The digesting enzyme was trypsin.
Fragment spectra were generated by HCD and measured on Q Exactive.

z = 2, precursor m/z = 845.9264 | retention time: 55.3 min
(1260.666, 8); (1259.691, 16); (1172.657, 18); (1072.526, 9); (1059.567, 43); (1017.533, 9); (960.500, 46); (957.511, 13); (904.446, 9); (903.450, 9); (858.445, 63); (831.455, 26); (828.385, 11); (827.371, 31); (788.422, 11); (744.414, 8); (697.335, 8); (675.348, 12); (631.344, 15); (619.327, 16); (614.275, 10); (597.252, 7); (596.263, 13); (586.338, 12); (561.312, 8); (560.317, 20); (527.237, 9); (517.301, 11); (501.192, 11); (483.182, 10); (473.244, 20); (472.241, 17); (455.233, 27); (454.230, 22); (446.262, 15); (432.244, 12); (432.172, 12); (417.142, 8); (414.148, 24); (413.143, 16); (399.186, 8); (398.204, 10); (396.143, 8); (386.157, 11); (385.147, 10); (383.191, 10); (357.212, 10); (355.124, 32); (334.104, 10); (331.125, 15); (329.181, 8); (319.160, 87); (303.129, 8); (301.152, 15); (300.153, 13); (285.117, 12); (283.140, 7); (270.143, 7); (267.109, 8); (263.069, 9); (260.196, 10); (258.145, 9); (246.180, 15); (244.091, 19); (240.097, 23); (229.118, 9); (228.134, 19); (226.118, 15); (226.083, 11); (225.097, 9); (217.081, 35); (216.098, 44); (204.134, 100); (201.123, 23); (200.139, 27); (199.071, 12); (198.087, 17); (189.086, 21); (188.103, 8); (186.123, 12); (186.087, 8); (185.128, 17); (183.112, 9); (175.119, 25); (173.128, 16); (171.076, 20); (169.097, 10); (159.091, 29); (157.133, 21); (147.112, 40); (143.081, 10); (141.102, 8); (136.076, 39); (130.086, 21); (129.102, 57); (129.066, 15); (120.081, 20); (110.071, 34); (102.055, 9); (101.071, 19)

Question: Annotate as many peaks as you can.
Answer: 102.055 E immonium | 129.102 y1-H2O | 130.086 y1-NH3 | 147.112 y1 | 189.086 a2 | 199.071 b2-H2O | 217.081 b2 | 246.180 y2 | 300.153 int. AEV | 303.129 a3 | 331.125 b3 | 357.212 y3-H2O | 432.172 b4 | 446.262 y4 | 472.241 y9-NH3++ | 501.192 b5-H2O | 517.301 y5 | 614.275 b6-H2O | 631.344 y6 | 744.414 y7 | 831.455 y8 | 960.500 y9 | 1059.567 y10 | 1172.657 y11 | 1259.691 y12

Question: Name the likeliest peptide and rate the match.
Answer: SENTSLVESLNAAEVK [0.99]

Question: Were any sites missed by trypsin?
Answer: Zero missed sites.

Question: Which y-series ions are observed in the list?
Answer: y1, y2, y4, y5, y6, y7, y8, y9, y10, y11 and y12.

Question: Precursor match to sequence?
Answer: -2.3 ppm, based on a calculated m/z of 845.9283.

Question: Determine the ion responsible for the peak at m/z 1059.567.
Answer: It is y10 at m/z 1059.567: the last 10 residues (VESLNAAEVK), charge 1+.